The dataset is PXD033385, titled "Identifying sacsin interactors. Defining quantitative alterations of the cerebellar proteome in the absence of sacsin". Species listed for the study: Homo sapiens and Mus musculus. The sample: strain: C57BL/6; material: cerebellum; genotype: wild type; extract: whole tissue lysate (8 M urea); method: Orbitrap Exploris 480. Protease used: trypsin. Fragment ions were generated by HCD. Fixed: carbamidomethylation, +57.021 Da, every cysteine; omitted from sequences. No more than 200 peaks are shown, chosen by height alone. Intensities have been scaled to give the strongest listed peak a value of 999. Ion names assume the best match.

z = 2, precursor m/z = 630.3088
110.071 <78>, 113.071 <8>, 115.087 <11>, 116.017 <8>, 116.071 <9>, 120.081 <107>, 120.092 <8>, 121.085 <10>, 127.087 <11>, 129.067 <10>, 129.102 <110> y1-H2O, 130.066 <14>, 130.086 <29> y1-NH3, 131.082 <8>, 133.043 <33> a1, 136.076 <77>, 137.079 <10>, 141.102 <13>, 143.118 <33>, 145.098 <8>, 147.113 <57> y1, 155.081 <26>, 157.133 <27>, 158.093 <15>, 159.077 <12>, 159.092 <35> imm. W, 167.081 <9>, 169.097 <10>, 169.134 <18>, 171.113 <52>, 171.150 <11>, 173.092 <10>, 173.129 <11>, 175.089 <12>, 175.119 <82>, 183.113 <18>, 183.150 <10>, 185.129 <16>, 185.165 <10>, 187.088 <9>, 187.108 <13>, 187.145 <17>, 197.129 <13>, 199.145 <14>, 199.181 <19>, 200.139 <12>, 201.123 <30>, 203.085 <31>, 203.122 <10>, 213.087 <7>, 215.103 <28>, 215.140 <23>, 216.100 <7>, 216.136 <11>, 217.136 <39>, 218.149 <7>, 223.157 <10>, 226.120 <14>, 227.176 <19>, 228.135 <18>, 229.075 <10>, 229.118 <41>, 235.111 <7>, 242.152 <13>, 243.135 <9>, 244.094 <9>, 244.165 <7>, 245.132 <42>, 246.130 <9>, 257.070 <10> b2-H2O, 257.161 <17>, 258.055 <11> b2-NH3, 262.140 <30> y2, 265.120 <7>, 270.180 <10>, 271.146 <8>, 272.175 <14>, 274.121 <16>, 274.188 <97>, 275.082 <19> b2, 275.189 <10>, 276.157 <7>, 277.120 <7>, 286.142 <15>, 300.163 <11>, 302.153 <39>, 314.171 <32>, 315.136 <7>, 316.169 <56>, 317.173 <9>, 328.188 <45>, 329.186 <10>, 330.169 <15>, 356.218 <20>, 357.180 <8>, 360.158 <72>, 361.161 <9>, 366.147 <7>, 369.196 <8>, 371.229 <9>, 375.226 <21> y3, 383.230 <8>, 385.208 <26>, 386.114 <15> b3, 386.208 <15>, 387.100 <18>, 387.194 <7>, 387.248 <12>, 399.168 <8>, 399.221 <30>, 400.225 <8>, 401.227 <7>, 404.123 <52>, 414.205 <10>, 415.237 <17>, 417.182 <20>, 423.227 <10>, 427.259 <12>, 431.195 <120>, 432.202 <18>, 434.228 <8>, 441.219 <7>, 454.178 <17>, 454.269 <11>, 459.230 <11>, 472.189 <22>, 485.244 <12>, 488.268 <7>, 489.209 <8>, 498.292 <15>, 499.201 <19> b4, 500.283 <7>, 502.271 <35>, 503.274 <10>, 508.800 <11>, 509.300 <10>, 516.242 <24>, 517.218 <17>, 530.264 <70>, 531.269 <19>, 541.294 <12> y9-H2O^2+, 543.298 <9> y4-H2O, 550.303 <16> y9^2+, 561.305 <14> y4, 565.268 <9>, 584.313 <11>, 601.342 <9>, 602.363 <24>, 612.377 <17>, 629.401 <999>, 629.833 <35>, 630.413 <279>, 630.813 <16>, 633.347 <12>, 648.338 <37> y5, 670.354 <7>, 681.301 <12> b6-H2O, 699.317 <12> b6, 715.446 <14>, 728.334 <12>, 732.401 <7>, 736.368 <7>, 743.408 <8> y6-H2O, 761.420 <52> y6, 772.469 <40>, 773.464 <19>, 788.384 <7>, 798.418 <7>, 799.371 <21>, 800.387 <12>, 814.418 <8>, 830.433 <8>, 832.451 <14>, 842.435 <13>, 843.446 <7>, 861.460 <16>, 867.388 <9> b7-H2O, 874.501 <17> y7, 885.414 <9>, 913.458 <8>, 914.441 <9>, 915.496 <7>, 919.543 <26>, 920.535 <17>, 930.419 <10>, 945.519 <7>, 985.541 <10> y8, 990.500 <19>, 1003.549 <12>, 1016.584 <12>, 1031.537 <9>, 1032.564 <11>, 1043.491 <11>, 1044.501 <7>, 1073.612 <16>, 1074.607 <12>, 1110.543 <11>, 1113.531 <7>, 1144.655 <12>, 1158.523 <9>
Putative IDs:
1. CNE[Dehydrated]IISWLDK (prob. 75%)
2. something else (prob. 25%)
Measured neutral mass: 1258.603 Da